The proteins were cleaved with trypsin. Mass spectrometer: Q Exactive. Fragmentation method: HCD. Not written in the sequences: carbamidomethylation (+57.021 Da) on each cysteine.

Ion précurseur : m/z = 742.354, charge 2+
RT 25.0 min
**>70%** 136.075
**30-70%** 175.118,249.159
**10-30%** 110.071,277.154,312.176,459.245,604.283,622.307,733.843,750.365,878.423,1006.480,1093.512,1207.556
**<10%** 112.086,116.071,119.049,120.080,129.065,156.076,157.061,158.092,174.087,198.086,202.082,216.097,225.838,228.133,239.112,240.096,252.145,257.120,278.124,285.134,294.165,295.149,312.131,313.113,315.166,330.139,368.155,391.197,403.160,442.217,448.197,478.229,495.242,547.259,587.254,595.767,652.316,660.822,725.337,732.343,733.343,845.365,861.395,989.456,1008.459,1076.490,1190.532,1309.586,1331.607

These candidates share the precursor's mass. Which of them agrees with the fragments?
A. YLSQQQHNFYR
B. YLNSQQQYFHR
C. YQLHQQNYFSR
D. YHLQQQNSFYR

Candidate B.

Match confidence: 99%
Assignments: 136.075 Imm-Y; 249.159 a2+; 175.118 y1+; 1207.556 y9+; 312.176 y2+; 878.423 y6+; 277.154 b2+; 1093.512 y8+; 110.071 Imm-H; 459.245 y3+; 750.365 y5+; 622.307 y4+; 604.283 y9++; 1006.480 y7+; 733.843 parent-NH3++; 295.149 y2-NH3+; 202.082 NS internal; 733.343 parent-H2O++; 391.197 b3+; 1190.532 y9-NH3+; 861.395 y6-NH3+; 228.133 LN internal; 285.134 FH internal; 174.087 NS-CO internal; 330.139 NSQ internal; 989.456 y7-NH3+; 216.097 SQ internal; 478.229 b4+; 1309.586 b10+; 547.259 y8++; 660.822 y10++; 1076.490 y8-NH3+; 442.217 y3-NH3+; 158.092 y1-NH3+; 595.767 y9-NH3++; 120.080 Imm-F; 312.131 NSQ-H2O internal; 315.166 LNS internal; 198.086 SQ-H2O internal; 652.316 y10-NH3++; 294.165 y2-H2O+; 448.197 YFH internal; 112.086 Imm-R-NH3